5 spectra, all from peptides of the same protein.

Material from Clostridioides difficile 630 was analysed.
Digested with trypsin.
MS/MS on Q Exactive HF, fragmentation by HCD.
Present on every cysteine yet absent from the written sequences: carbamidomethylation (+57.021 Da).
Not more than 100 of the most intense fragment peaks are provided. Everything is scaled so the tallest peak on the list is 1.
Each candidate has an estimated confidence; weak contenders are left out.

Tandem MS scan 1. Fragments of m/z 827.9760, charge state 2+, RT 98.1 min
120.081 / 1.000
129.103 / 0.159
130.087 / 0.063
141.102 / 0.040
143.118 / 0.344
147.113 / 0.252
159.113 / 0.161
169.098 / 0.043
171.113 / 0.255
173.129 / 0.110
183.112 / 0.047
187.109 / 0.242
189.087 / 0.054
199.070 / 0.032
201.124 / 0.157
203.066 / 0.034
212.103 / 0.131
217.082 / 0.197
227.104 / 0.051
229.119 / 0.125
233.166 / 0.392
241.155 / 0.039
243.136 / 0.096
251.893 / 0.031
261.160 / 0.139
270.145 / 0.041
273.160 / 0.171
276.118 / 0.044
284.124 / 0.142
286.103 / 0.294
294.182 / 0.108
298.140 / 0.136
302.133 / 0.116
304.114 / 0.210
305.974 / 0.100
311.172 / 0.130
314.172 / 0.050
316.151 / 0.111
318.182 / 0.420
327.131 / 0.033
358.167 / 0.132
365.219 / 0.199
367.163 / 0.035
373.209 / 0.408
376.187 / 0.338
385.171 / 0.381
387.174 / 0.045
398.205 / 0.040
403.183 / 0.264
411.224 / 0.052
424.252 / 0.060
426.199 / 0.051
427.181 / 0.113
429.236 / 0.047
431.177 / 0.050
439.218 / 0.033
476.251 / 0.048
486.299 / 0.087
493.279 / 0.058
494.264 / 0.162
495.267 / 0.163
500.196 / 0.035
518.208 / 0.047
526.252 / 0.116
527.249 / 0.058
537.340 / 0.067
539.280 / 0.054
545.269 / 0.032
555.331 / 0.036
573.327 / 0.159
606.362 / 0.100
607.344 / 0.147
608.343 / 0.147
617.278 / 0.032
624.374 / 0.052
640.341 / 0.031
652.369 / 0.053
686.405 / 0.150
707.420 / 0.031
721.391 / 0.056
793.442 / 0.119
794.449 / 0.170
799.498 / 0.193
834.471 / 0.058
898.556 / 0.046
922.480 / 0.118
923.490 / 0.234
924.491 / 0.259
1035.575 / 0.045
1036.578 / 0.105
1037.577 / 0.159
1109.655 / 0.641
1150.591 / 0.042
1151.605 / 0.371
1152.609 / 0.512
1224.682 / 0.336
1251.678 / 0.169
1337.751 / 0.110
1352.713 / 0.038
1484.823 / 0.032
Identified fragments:
147.113	y1
373.209	y3
486.299	y4
573.327	y5
686.405	y6
799.498	y7
898.556	y8
1109.655	y10
555.331	y10²⁺
1224.682	y11
1337.751	y12
1484.823	y13
171.113	b2
318.182	b3
129.103	y1-H2O
130.087	y1-NH3
1152.609	b11-NH3
143.118	a2
311.172	internal PNV
327.131	internal DPN
376.187	internal FID
424.252	internal PNVL
426.199	internal DPNV
537.340	internal PNVLL
624.374	internal PNVLLS
120.081	immonium F
Possible peptides:
  AVFIDPNVLLSLPEK | 99%
Apparently also in the isolation window: VSDTVDIESVLEAFK (2+), giving b2 187.109, y2 294.182, b3 302.133, y3 365.219, b4 403.183, y4 494.264, y5 607.344, b6 617.278, y7 793.442, y9 1035.575, y10 1150.591

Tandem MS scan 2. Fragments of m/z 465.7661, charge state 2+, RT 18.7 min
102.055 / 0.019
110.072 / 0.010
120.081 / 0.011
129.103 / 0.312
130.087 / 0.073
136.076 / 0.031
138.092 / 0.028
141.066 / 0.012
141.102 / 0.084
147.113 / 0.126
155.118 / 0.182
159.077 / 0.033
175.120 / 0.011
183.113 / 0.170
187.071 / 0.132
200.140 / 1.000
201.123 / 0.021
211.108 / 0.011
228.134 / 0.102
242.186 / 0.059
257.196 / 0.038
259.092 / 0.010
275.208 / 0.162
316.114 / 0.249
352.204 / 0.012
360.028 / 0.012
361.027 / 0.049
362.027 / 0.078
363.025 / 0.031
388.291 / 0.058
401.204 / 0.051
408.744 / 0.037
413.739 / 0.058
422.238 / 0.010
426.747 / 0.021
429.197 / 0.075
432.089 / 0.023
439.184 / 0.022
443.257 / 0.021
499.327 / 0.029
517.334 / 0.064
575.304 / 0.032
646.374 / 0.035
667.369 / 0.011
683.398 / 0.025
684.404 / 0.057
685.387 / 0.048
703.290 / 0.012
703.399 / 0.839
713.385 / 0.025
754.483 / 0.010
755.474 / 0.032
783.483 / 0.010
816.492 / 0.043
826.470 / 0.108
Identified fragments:
147.113	y1
275.208	y2
388.291	y3
517.334	y4
646.374	y5
703.399	y6
352.204	y6²⁺
408.744	y7²⁺
228.134	b2
129.103	y1-H2O
130.087	y1-NH3
257.196	y2-H2O
499.327	y4-H2O
685.387	y6-H2O
211.108	b2-NH3
200.140	a2
159.077	internal GE-CO
187.071	internal GE
242.186	internal IK
259.092	internal EE
316.114	internal GEE
429.197	internal IGEE
102.055	immonium E
Possible peptides:
  NIGEEIKK | 99%

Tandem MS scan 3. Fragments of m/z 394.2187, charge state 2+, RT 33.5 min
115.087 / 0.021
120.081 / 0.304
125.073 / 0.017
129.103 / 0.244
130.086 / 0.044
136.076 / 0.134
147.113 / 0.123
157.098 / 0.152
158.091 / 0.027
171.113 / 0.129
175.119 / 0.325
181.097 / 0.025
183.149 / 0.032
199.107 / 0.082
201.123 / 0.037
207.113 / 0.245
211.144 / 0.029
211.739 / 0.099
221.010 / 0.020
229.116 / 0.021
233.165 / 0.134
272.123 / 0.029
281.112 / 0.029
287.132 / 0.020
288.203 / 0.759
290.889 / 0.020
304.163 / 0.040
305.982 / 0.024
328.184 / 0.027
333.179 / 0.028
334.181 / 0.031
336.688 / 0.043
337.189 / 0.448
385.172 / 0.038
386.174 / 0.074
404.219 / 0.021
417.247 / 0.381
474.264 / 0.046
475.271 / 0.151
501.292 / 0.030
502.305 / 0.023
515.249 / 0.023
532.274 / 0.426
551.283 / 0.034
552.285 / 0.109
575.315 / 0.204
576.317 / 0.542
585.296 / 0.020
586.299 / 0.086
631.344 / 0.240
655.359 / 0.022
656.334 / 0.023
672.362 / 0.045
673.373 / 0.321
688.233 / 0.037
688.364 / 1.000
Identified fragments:
175.119	y1
304.163	y2
417.247	y3
532.274	y4
631.344	y5
688.364	y6
157.098	b2
158.091	y1-NH3
287.132	y2-NH3
515.249	y4-NH3
129.103	a2
272.123	internal GVD
Possible peptides:
  VGVDLER | 99%

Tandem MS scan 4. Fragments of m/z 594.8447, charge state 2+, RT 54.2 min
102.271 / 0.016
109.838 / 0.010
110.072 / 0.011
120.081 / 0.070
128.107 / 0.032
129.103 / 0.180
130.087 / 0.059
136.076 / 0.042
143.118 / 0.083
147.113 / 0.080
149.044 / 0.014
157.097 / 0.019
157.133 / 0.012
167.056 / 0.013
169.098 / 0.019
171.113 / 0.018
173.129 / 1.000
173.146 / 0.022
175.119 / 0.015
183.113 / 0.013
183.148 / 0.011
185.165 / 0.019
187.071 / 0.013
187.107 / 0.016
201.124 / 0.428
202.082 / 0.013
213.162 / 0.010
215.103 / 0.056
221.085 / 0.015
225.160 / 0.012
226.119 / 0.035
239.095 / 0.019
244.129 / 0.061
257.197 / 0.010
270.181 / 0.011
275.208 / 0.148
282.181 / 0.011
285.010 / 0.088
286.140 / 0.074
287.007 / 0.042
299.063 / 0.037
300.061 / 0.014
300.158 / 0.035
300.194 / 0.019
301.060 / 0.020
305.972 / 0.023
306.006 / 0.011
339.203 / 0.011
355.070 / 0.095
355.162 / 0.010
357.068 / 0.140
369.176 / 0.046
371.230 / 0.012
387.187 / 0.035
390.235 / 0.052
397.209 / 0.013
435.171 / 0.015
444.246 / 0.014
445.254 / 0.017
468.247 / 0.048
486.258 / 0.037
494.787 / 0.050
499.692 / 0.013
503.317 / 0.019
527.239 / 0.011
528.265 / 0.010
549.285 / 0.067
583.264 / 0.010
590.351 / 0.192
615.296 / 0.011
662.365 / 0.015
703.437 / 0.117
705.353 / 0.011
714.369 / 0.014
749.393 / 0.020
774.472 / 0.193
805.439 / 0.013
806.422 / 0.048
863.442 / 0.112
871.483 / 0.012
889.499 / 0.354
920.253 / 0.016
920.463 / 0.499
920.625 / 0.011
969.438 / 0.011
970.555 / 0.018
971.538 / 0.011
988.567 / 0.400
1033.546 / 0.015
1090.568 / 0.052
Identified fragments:
147.113	y1
275.208	y2
390.235	y3
503.317	y4
590.351	y5
703.437	y6
774.472	y7
889.499	y8
445.254	y8²⁺
988.567	y9
494.787	y9²⁺
201.124	b2
300.194	b3
486.258	b5
129.103	y1-H2O
130.087	y1-NH3
257.197	y2-H2O
871.483	y8-H2O
970.555	y9-H2O
971.538	y9-NH3
183.113	b2-H2O
282.181	b3-H2O
397.209	b4-H2O
468.247	b5-H2O
173.129	a2
185.165	internal IV-CO
187.071	internal DA
187.107	internal VD-CO
213.162	internal IV
215.103	internal VD
244.129	internal DK
286.140	internal VDA
300.158	internal DAI
387.187	internal DAIS
444.246	internal SLDK
Possible peptides:
  SIVDAISLDKK | 99%
Apparently also in the isolation window: VGIGGGSICITR (2+), giving b2 157.097, y1 175.119, b3 270.181, y4 549.285, y5 662.365, y6 749.393, y7 806.422, y8 863.442, y9 920.463, y10 1033.546, y11 1090.568

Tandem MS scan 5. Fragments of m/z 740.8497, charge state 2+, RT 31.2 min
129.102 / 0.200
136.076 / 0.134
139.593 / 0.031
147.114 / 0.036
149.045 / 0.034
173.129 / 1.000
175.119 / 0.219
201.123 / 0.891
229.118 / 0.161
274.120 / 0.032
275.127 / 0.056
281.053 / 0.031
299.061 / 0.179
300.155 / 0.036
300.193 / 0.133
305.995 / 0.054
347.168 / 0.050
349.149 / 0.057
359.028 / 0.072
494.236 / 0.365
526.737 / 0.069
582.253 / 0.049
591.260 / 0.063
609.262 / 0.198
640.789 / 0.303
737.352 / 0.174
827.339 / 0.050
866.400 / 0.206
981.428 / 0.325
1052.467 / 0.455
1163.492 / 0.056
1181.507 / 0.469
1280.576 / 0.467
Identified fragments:
175.119	y1
347.168	y3
494.236	y4
609.262	y5
737.352	y6
866.400	y7
981.428	y8
1052.467	y9
526.737	y9²⁺
1181.507	y10
591.260	y10²⁺
1280.576	y11
640.789	y11²⁺
201.123	b2
300.193	b3
1163.492	y10-H2O
582.253	y10-H2O²⁺
173.129	a2
229.118	internal VE
300.155	internal VEA
Possible peptides:
  TVVEADEKDFGDR | 99%

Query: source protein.
3-dehydroquinate synthase (aroB, Q187E4).

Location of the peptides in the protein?
NIGEEIKK (25-32), VGVDLER (145-151), AVFIDPNVLLSLPEK (164-178), TVVEADEKDFGDR (228-240), SIVDAISLDKK (313-323).

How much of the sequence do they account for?
Of 354 residues, they cover 54 (15%).